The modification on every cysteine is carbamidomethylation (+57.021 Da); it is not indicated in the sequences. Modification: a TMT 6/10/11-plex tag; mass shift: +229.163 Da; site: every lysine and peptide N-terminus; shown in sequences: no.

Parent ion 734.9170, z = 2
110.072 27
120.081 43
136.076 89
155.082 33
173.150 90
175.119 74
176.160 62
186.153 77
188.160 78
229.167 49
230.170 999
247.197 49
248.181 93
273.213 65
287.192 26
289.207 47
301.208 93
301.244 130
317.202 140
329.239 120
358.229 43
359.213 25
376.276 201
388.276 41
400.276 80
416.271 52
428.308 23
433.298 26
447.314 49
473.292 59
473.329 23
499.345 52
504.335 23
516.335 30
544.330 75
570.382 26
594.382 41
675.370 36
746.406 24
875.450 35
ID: SVGAMAEFAK, confident
Mods: only the fixed ones | Molecular formula: C60[13C]8H111N13[15N]2O18S | Precursor mass error: +2.3 ppm | Intensity explained: 56% | Cleavages seen: 9 of 9 | Order not fixed by the main ion series: none
Assignments: 120.081 -> imm F, 230.170 -> cleaved tag, 289.207 -> a1, 317.202 -> b1, 376.276 -> y1, 388.276 -> a2, 416.271 -> b2, 447.314 -> y2, 473.292 -> b3, 516.335 -> a4, 544.330 -> b4, 594.382 -> y3, 675.370 -> b5, 746.406 -> b6, 875.450 -> b7

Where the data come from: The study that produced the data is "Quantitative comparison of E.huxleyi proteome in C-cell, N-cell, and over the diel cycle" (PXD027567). Species of origin: Emiliania huxleyi. Digestion enzyme: trypsin. For these measurements the instrument was Q Exactive HF and fragmentation was done by HCD.